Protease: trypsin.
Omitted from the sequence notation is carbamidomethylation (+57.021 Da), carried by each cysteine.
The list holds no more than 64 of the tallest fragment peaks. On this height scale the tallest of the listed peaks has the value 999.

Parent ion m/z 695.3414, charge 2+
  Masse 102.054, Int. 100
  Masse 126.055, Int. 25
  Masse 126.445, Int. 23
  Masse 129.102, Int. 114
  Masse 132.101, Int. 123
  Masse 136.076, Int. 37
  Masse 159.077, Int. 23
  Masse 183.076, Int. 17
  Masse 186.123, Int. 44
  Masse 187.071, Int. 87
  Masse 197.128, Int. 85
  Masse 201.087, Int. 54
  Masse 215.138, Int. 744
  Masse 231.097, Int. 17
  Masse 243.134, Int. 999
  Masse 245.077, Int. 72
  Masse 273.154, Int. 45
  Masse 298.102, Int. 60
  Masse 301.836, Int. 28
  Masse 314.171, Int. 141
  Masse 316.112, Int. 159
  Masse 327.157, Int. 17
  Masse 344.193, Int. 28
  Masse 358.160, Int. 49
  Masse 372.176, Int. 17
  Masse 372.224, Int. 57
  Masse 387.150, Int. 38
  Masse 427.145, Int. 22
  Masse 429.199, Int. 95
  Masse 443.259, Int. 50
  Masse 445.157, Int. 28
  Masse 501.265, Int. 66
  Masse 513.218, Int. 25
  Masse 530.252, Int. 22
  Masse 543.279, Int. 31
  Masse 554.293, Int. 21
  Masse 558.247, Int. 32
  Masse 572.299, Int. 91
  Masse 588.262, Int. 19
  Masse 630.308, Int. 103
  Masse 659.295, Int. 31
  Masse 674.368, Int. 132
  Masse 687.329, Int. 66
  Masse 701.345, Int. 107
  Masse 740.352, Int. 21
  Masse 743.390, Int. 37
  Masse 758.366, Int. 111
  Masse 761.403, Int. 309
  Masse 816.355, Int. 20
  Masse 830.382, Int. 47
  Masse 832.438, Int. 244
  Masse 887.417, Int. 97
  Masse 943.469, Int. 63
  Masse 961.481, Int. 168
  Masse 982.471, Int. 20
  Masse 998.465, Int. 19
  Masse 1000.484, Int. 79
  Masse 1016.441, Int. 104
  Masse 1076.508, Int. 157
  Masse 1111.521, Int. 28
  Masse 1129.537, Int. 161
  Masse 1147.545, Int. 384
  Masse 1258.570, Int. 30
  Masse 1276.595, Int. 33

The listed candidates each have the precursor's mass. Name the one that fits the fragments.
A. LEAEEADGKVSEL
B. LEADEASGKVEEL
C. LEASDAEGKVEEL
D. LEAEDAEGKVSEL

Choose B, LEADEASGKVEEL. Looking at matched b and y ions, we get 8 for A, 14 for B, 10 for C and 11 for D.

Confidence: near certain, 99%
Fragment assignments:
y1	132.10
y6	674.37
y7	761.40
y8	832.44
y9	961.48
y10	1076.51
y11	1147.55
y12	1276.60
b2	243.13
b3	314.17
b4	429.20
b10	1000.48
b11	1129.54
b12	1258.57
y3-18	372.18
y7-18	743.39
y9-18	943.47
b10-18	982.47
b11-18	1111.52
a2	215.14
internal AS	159.08
internal EA-18	183.08
internal GK	186.12
internal AD	187.07
internal EA	201.09
internal DE	245.08
internal SGK	273.15
internal EAD-18	298.10
internal EAD	316.11
internal ASGK	344.19
internal VEE	358.16
internal SGKV	372.22
internal ADEA	387.15
internal EADE	445.16
imm. E	102.05